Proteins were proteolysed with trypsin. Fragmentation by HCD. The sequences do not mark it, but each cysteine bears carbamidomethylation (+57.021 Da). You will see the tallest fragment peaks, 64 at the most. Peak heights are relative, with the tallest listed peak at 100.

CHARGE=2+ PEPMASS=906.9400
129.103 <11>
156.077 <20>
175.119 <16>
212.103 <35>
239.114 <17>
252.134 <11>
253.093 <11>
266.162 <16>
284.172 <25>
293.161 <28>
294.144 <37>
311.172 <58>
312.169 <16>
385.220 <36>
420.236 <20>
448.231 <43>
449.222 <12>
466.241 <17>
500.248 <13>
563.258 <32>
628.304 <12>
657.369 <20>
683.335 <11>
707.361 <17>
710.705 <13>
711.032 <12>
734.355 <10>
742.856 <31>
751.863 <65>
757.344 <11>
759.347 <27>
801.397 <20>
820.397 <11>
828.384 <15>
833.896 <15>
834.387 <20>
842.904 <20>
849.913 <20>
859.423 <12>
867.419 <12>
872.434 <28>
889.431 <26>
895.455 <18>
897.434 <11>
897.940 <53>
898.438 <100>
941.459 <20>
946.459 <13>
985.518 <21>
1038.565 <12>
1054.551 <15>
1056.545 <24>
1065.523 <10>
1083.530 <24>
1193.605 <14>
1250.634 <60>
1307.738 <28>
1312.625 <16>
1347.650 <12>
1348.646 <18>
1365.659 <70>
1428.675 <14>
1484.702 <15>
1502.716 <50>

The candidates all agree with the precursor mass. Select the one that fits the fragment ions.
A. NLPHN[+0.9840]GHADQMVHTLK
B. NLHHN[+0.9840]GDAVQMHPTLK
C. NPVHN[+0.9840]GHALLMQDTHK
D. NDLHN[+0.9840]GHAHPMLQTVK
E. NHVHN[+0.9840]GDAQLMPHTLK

C; NPVHN[+0.9840]GHALLMQDTHK.

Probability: 0.99
Matched peaks: p-NH3^2 = 898.438 | y12 = 1365.659 | y13^2 = 751.863 | y11 = 1250.634 | b3 = 311.172 | p-H2O^2 = 897.940 | y13 = 1502.716 | b4 = 448.231 | b3-NH3 = 294.144 | y3 = 385.220 | b2 = 212.103 | b5 = 563.258 | y13-H2O^2 = 742.856 | y7 = 872.434 | b3-H2O = 293.161 | y6 = 759.347 | y2 = 284.172 | y9 = 1056.545 | y8 = 985.518 | b9 = 941.459 | a4 = 420.236 | y14^2 = 801.397 | y12-NH3 = 1348.646 | internal TH = 239.114 | y2-H2O = 266.162 | b15^2 = 833.896 | y13-H2O = 1484.702 | b8 = 828.384 | b10 = 1054.551 | b13 = 1428.675 | y10 = 1193.605 | y4 = 500.248 | y5 = 628.304 | y12-H2O = 1347.650 | y12^2 = 683.335 | b7 = 757.344 | internal HN[+0.9840] = 253.093 | y1-H2O = 129.103